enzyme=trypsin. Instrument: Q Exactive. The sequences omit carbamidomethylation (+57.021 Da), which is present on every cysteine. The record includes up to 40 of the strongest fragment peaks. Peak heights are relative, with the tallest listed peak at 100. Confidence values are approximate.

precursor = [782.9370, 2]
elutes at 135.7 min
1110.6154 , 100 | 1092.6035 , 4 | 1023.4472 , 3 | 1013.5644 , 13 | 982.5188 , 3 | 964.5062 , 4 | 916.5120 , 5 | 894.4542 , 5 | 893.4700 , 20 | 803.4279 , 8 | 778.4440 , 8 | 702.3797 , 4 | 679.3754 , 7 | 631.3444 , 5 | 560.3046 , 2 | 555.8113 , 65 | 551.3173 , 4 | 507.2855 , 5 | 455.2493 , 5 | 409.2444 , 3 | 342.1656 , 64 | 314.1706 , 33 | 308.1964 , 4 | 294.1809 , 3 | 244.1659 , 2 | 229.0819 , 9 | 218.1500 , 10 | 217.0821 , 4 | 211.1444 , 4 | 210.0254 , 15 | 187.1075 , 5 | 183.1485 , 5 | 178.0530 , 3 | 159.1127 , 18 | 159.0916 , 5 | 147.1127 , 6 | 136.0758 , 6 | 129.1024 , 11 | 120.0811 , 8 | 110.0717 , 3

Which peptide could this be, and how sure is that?
(ac)-ADLLPPLTAAQVDAK
Estimated probability: 99%
Close rivals: nothing close

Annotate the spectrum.
  147.1127 y1
  218.1500 y2
  560.3046 y5
  631.3444 y6
  702.3797 y7
  803.4279 y8
  916.5120 y9
  1013.5644 y10
  507.2855 y10++
  1110.6154 y11
  555.8113 y11++
  229.0819 b2
  342.1656 b3
  455.2493 b4
  129.1024 y1-H2O
  1092.6035 y11-H2O
  314.1706 a3
  183.1485 int(LP-CO)
  211.1444 int(LP)
  308.1964 int(LPP)
  409.2444 int(PPLT)
  551.3173 int(PPLTAA)